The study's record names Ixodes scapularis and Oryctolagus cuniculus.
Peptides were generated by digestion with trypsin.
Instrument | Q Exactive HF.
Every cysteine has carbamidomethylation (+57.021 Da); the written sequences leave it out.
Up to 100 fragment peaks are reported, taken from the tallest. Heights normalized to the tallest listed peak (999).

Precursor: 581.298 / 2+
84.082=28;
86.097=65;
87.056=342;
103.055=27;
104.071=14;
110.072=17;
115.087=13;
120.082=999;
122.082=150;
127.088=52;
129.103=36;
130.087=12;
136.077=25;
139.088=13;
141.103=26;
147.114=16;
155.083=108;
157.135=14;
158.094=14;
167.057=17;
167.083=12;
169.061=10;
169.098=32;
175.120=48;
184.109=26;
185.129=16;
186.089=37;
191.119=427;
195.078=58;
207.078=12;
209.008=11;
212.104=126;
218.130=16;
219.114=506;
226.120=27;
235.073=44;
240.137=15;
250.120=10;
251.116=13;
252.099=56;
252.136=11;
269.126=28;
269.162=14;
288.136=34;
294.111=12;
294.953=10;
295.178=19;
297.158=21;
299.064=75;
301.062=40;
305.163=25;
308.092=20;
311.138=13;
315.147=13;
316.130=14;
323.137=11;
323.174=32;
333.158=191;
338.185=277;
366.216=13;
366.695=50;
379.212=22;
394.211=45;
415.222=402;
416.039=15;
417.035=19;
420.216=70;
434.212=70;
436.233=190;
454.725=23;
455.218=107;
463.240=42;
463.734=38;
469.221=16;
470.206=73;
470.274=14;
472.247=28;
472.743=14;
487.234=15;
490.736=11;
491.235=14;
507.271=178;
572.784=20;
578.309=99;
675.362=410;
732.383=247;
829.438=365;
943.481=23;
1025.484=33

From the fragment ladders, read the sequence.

In neutral form, the 2+ precursor at m/z 581.298 has a mass of 1160.581 Da.

Start at 19.018 (water plus a proton) and follow the y series from the C-terminus:
y1 175.120: +156.102 = R
y3 379.212: +204.092 = a mass that would fit F + G
y4 436.233: +57.021 = G
y5 507.271: +71.038 = A
y6 578.309: +71.038 = A
y7 675.362: +97.053 = P
y8 732.383: +57.021 = G
y9 829.438: +97.055 = P
y10 943.481: +114.043 = N
Last y -> MH+ (whole peptide): 218.11 = a mass that would fit A + F

Reading from the N-terminal end, the b series starts at a proton (1.007):
b2 219.114: +218.107 = a mass that would fit A + F
b3 333.158: +114.044 = N
b5 487.234: +154.076 = a mass that would fit G + P

Combined: <218.107>NPGPAAG<204.092>R. These steps give only the mass of each gap.

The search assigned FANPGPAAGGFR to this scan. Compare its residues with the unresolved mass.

FA accounts for the 218.107 gap (calc. 218.106).
GF accounts for the 204.092 gap (calc. 204.090).
Whole peptide: calculated 1160.573 Da, measured 1160.581.

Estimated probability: 0.99
Labelled peaks:
  87.056 imm N
  120.082 imm F
  127.088 internal PG-CO
  141.103 internal PA-CO
  155.083 internal PG
  158.094 y1-NH3+
  169.098 internal PA
  175.120 y1+
  184.109 internal NP-CO
  186.089 internal AN
  191.119 a2+
  212.104 internal NP
  219.114 b2+
  226.120 internal GPA
  240.137 internal PAA
  252.136 internal PGP
  269.126 internal NPG
  297.158 internal GPAA
  305.163 a3+
  315.147 b3-H2O+
  316.130 b3-NH3+
  323.174 internal PGPA
  333.158 b3+
  338.185 y7++
  366.695 y8++
  379.212 y3+
  394.211 internal PGPAA
  415.222 y9++
  436.233 y4+
  463.734 y10-NH3++
  469.221 b5-H2O+
  470.206 b5-NH3+
  472.247 y10++
  487.234 b5+
  507.271 y5+
  572.784 precursor-NH3++
  578.309 y6+
  675.362 y7+
  732.383 y8+
  829.438 y9+
  943.481 y10+